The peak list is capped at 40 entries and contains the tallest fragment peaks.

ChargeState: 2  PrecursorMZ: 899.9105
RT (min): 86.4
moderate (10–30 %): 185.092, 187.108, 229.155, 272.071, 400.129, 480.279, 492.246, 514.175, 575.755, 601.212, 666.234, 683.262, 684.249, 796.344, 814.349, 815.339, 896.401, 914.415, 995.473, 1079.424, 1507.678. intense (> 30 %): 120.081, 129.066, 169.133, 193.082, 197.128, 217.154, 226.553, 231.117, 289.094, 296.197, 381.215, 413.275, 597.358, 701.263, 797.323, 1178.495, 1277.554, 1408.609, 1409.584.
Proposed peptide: AAFDYAMDHGVVMVVSS (fairly high)
Modifications: none
Error: -0.1 ppm
Matched intensity: 24%
Bonds covered: 6 of 16
Taxon: Fervidobacterium changbaicum
Neutral mass: 1797.806 Da
Specificity: one end was not made by the enzyme
Peak identities: imm(F) = 120.081, y2 = 193.082, b10 = 1079.424, b11 = 1178.495, b12 = 1277.554, b13 = 1408.609, b14 = 1507.678

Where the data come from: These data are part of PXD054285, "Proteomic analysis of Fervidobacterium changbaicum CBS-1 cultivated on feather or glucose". Sample: Fervidobacterium changbaicum. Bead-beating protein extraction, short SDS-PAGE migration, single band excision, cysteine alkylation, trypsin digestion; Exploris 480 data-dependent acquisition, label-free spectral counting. Proteolysis was carried out with trypsin. Instrument used: Orbitrap Exploris 480.